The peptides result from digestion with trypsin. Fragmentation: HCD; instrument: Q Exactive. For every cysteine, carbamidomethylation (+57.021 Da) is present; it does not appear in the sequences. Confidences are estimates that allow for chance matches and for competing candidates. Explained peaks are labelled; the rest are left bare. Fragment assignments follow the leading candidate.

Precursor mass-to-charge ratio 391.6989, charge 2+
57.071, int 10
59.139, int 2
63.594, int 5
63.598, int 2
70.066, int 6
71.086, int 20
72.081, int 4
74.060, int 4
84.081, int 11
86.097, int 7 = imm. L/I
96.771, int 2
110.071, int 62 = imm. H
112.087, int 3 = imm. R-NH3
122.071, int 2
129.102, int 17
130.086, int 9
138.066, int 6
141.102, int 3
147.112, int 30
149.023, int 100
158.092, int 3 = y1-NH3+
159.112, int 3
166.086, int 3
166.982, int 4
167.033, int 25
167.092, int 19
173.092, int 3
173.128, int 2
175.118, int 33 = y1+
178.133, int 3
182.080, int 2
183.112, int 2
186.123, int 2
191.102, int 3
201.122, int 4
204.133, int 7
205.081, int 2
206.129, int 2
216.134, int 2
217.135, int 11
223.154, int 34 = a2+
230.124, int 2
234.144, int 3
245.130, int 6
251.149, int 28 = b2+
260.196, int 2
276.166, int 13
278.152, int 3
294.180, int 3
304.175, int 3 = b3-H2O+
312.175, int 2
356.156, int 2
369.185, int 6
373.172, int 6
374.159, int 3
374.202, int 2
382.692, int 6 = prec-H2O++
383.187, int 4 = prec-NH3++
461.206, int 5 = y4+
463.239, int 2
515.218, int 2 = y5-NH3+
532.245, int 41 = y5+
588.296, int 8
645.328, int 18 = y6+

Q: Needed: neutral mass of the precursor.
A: It is 781.383 Da, since (m/z − 1.00728) × 2 gives that value.

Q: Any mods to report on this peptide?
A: No, there is none to report.

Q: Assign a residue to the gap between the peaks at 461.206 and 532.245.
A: Subtraction gives 71.039, which matches the residue mass of alanine (A) (71.037).

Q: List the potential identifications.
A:
#1 HLAGNDR, 99%

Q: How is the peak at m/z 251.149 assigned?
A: The annotation at m/z 251.149 is b2+, which stands for the first 2 residues (HL), charge 1+.

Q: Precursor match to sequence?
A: The theoretical value, m/z 391.6988, yields a relative error of +0.2 ppm.

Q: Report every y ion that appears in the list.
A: y1, y4, y5 and y6.